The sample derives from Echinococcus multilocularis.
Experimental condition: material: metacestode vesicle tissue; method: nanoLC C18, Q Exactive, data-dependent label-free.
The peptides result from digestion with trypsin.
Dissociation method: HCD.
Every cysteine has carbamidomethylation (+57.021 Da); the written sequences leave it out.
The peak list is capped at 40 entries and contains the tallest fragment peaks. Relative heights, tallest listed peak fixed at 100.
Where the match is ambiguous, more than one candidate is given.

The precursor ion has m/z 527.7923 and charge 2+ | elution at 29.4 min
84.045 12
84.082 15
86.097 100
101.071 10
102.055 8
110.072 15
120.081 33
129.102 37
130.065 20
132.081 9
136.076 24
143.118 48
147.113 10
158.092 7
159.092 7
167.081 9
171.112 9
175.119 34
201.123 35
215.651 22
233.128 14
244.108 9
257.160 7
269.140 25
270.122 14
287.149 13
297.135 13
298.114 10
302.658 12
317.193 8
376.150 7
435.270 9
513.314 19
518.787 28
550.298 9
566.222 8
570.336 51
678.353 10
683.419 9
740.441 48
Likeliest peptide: QWGLGPVAAR
Probability: 0.99
Not ruled out: none in contention
Modifications: none
Chemical formula: C48H75N15O12
Theoretical neutral mass: 1053.5720 Da
Precursor mass error: -1.8 ppm
Bond coverage: 6 of 9
Protein's organism: Echinococcus multilocularis
Fragment matches: y1 (175.119); y3 (317.193); y5 (513.314); y5 2+ (257.160); y6 (570.336); y7 (683.419); y8 (740.441); y1-NH3 (158.092); b2-H2O (297.135); b2-NH3 (298.114); a1 (101.071); a2 (287.149); p-H2O 2+ (518.787); GL-CO internal (143.118); GL internal (171.112); WG internal (244.108); Imm-Q-NH3 (84.045); Imm-L/I (86.097); Imm-W (159.092)